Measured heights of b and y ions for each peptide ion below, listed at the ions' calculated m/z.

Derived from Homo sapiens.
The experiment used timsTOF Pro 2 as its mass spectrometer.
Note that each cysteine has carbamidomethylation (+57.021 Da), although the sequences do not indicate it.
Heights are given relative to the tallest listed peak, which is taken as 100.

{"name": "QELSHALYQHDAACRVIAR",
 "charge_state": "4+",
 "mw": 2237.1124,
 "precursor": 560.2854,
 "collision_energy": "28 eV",
 "Mz": [258.108, 390.206, 458.309, 458.761, 516.274, 584.804, 595.283, 648.833, 666.321, 730.365, 779.405, 786.907, 822.425, 890.955, 1031.542, 1055.534],
 "abundance": [15, 36, 10, 100, 74, 60, 31, 39, 26, 27, 17, 20, 52, 58, 22, 30],
 "ion": ["b2", "b7++", "y4", "y8++", "y9++", "y10++", "b5", "y11++", "b6", "y12++", "b7", "y13++", "y14++", "y15++", "y9", "y18++"]}

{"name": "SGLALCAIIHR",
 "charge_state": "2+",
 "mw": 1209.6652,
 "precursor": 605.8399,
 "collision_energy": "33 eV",
 "Mz": [258.145, 312.178, 329.182, 425.262, 442.266, 538.346, 609.383, 673.334, 769.414, 882.498, 953.535, 1066.619],
 "abundance": [96, 49, 100, 38, 62, 17, 35, 17, 61, 61, 48, 14],
 "ion": ["b3", "y2", "b4", "y3", "b5", "y4", "y5", "b7", "y6", "y7", "y8", "y9"]}

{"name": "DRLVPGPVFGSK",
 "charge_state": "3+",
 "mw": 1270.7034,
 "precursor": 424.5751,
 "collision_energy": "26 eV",
 "Mz": [234.145, 269.155, 272.135, 291.166, 291.174, 438.235, 484.288, 537.303, 634.356, 638.362, 691.377],
 "abundance": [100, 29, 34, 60, 58, 35, 95, 18, 15, 65, 14],
 "ion": ["y2", "y5++", "b2", "y3", "b5++", "y4", "b4", "y5", "y6", "b6", "y7"]}

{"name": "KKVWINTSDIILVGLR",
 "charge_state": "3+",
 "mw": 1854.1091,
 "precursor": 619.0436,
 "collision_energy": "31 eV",
 "Mz": [345.224, 479.279, 536.793, 542.345, 557.377, 670.461, 783.545, 957.552, 1298.747],
 "abundance": [13, 50, 28, 14, 78, 29, 100, 13, 55],
 "ion": ["y3", "b8++", "b9++", "b4", "y5", "y6", "y7", "b8", "b11"]}

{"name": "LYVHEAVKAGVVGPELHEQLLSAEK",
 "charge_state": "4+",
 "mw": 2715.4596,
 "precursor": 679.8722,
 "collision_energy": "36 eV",
 "Mz": [276.155, 277.155, 376.223, 434.225, 470.766, 513.282, 527.780, 547.309, 584.322, 584.330, 642.325, 648.843, 660.393, 662.375, 697.370, 713.362, 725.880, 775.415, 775.422, 788.451, 812.430, 824.949, 853.460, 888.978, 917.494, 940.525, 1029.044, 1038.078, 1054.553, 1102.600, 1167.637, 1167.652, 1296.679, 1450.754],
 "abundance": [11, 26, 23, 52, 94, 28, 23, 24, 15, 44, 21, 13, 13, 28, 43, 28, 33, 48, 34, 100, 20, 24, 66, 24, 22, 11, 27, 25, 11, 22, 34, 23, 22, 23],
 "ion": ["y2", "b2", "b3", "y4", "b8++", "b4", "y9++", "y5", "y10++", "b11++", "b5", "y11++", "y6", "b13++", "y12++", "b6", "y13++", "y14++", "b15++", "y7", "b7", "y15++", "y16++", "y17++", "y8", "b8", "b19++", "y20++", "y9", "y21++", "y10", "b11", "y11", "y13"]}

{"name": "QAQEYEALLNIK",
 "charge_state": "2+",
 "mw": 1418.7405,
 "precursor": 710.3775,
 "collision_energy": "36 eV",
 "Mz": [260.197, 328.162, 374.240, 457.204, 487.324, 600.408, 620.267, 671.445, 800.488, 820.347, 933.431, 963.551, 1046.515, 1092.594, 1160.558, 1220.652, 1291.689],
 "abundance": [32, 68, 68, 31, 87, 63, 25, 100, 87, 16, 20, 59, 34, 57, 8, 52, 7],
 "ion": ["y2", "b3", "y3", "b4", "y4", "y5", "b5", "y6", "y7", "b7", "b8", "y8", "b9", "y9", "b10", "y10", "y11"]}

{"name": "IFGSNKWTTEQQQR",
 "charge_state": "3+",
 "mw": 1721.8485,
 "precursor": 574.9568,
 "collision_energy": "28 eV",
 "Mz": [431.236, 559.295, 602.807, 659.829, 688.337, 703.345, 731.855, 789.385, 805.390, 833.430, 890.433, 934.478, 1076.512, 1204.607],
 "abundance": [100, 53, 18, 56, 16, 24, 69, 94, 18, 81, 63, 18, 68, 42],
 "ion": ["y3", "y4", "y9++", "y10++", "y5", "y11++", "y12++", "y6", "y13++", "b7", "y7", "b8", "y8", "y9"]}